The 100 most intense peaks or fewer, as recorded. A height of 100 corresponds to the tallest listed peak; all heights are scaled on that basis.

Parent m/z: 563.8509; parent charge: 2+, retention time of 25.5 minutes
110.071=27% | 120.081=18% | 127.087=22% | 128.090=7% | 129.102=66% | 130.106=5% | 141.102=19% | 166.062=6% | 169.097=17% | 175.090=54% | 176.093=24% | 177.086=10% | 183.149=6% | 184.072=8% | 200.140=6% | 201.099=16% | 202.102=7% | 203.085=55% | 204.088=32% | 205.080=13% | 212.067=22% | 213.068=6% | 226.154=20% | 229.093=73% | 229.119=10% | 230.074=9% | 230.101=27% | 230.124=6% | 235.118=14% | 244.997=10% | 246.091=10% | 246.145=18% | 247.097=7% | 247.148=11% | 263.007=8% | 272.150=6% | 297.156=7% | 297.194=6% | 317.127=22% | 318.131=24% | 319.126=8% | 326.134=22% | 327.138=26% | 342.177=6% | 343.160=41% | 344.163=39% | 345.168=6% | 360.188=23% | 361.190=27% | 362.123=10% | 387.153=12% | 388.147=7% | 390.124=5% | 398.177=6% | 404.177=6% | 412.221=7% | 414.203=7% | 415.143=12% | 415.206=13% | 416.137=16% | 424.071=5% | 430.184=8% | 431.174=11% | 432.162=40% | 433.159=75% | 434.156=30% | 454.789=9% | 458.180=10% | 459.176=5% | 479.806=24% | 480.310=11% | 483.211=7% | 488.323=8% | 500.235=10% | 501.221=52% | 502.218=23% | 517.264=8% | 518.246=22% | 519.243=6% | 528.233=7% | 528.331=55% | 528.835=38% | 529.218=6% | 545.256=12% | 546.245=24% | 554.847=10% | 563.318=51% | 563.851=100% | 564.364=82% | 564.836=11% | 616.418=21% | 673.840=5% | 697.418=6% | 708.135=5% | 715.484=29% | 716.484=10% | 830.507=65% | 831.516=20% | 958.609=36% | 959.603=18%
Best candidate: APKDVKIRIS
Certainty: confident
Could also be: none close
PTMs: none | Calculated mass: 1125.6870 Da | Precursor mass error: +0.2 ppm | Intensity explained: 24% | Backbone bonds with an ion: 7 of 9 | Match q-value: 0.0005
Annotated peaks:
  488.323 y4
  616.418 y5
  715.484 y6
  830.507 y7
  958.609 y8
  479.806 y8(2+)
  528.331 y9(2+)
  169.097 b2
  297.194 b3
  412.221 b4
  454.789 b8(2+)
  141.102 a2
  554.847 precursor-H2O(2+)
  563.851 precursor(2+)
  480.310 y8(2+) M+1
  528.835 y9(2+) M+1
  716.484 y6 M+1
  831.516 y7 M+1

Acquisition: The study's record names Escherichia coli and Homo sapiens. Experimental condition: strain: A549; material: cells. The peptides went into the measurement without being digested by a protease. MS/MS on Orbitrap Exploris 480, fragmentation by HCD.